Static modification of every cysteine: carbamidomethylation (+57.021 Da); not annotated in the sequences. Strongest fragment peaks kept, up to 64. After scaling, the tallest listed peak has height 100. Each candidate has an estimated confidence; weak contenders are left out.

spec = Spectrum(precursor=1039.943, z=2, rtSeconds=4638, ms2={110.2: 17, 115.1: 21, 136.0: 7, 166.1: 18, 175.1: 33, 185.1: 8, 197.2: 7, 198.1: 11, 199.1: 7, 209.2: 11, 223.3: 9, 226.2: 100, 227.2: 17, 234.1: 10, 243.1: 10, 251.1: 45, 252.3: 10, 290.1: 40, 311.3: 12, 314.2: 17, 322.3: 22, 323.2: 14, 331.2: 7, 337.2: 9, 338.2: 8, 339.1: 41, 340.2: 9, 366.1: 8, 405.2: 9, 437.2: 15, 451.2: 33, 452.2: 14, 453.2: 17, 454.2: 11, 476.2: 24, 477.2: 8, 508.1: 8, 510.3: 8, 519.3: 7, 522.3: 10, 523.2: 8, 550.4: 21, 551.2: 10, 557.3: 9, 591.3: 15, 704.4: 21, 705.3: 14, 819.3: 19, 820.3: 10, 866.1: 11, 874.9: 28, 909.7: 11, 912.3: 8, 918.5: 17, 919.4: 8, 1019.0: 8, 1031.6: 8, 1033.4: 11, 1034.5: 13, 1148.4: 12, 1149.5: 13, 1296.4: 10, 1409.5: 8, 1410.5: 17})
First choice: DSEPQINFDDVDLDADDR - 99%
Mods: none
Molecular formula: C85H127N23O38
Monoisotopic mass: 2077.8712 Da
Explained intensity: 30%
Neutral mass: 2077.871 Da
Stretches of unproven order: D1-E3, P4-Q5, N7-F8, D17-R18
Annotated peaks: 175.1: y(1) or a(2), 185.1: b(2)-18, 290.1: y(2), 314.2: b(3)-18, 405.2: y(3), 476.2: y(4), 477.2: y(4) isotope, 508.1: y(9)-18(2+), 557.3: b(5), 591.3: y(5), 704.4: y(6), 819.3: y(7), 820.3: y(7) isotope, 874.9: y(15)(2+), 918.5: y(8), 919.4: y(8) isotope, 1033.4: y(9), 1148.4: y(10), 1409.5: y(12)

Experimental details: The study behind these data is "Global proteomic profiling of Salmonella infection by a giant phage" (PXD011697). This one is from Salmonella phage SPN3US. Sample details: material: cells; medium: M9CA medium with glucose. The digestion used trypsin. Instrument = Orbitrap Fusion Lumos. Fragment tolerance: 0.5 m/z.